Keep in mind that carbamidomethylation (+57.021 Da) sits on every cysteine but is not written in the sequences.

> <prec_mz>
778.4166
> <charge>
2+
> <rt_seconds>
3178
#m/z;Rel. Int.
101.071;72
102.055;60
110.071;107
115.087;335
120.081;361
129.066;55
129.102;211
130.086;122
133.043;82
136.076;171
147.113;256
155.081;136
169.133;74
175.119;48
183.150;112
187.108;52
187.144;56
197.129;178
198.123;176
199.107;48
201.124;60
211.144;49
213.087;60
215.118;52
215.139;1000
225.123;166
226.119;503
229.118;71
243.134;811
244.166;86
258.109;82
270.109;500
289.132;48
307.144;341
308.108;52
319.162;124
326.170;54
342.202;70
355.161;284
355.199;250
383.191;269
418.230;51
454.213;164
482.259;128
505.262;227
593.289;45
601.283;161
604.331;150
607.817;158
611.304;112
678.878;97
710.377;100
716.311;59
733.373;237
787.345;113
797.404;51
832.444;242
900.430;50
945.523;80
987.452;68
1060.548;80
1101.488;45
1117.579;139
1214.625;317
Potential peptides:
1. EIVPGDLVEVSVGDK (confidence 0.99)
Mods: none | Molecular formula: C68H114N16O25 | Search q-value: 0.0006 | Measured neutral mass: 1554.819 Da
What each peak is: {"102.055": "a1", "129.102": "y1-H2O", "130.086": "y1-NH3", "147.113": "y1", "155.081": "internal PG", "169.133": "internal VP-CO", "187.108": "internal VS", "197.129": "internal VP", "201.124": "internal DL-CO", "215.139": "a2", "225.123": "b2-H2O", "229.118": "internal DL", "243.134": "b2", "270.109": "internal PGD", "319.162": "y3", "342.202": "b3", "383.191": "internal PGDL", "418.230": "y4", "482.259": "internal PGDLV", "505.262": "y5", "593.289": "b6-H2O", "604.331": "y6", "607.817": "y12++", "611.304": "b6", "733.373": "y7", "832.444": "y8", "945.523": "y9", "1060.548": "y10", "1117.579": "y11", "1214.625": "y12"}

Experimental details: The protease here was trypsin. The peptide ions were fragmented by HCD; the mass spectrometer was Q Exactive Plus.